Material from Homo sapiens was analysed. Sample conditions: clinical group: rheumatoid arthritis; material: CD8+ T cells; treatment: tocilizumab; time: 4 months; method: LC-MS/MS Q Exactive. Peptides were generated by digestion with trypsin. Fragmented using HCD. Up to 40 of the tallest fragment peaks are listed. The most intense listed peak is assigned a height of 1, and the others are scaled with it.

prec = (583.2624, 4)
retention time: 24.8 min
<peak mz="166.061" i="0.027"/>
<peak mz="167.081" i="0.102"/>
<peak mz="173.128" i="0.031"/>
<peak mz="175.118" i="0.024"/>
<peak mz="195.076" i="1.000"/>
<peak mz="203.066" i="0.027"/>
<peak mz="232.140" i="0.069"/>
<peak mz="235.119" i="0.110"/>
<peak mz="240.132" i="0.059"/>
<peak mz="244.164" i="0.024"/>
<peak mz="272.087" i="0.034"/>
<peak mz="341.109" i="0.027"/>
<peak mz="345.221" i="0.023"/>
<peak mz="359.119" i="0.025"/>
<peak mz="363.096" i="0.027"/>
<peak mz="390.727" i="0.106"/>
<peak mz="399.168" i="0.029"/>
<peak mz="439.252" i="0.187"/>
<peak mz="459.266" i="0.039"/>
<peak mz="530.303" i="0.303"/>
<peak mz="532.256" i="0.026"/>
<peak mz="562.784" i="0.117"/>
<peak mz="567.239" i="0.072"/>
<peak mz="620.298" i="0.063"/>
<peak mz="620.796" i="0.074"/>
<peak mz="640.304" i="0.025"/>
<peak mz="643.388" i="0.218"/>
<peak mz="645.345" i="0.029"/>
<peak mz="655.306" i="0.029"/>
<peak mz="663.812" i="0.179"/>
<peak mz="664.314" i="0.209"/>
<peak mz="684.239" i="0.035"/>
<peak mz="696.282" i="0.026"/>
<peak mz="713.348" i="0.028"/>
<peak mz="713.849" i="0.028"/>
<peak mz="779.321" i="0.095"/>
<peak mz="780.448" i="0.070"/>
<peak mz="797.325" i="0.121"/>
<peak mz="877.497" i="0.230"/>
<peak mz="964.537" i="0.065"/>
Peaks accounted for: 530.303 (y5), 877.497 (y8), 643.388 (y6), 664.314 (y12^2+ 13C), 439.252 (y8^2+), 663.812 (y12^2+), 562.784 (y10^2+), 235.119 (internal-PH), 390.727 (y7^2+), 620.796 (y11^2+ 13C), 780.448 (y7), 232.140 (y2), 964.537 (y9), 620.298 (y11^2+), 459.266 (y4), 655.306 (y12-NH3^2+), 713.849 (y13^2+ 13C), 713.348 (y13^2+), 203.066 (internal-SD), 363.096 (internal-SDC(+57.02)), 175.118 (y1), 345.221 (y3)
ID: (+43.01)-QMEKDETVSDC(+57.02)SPHIANIGR (0.90)
Modified residues: carbamylation on the N-terminus and carbamidomethylation on C11 | Calculated monoisotopic mass: 2329.0427 Da | Error: -9.5 ppm | Source protein: F-actin-capping protein subunit beta (CAPZB, P47756) | Residues: 196-215 | Observed mass: 2329.020 Da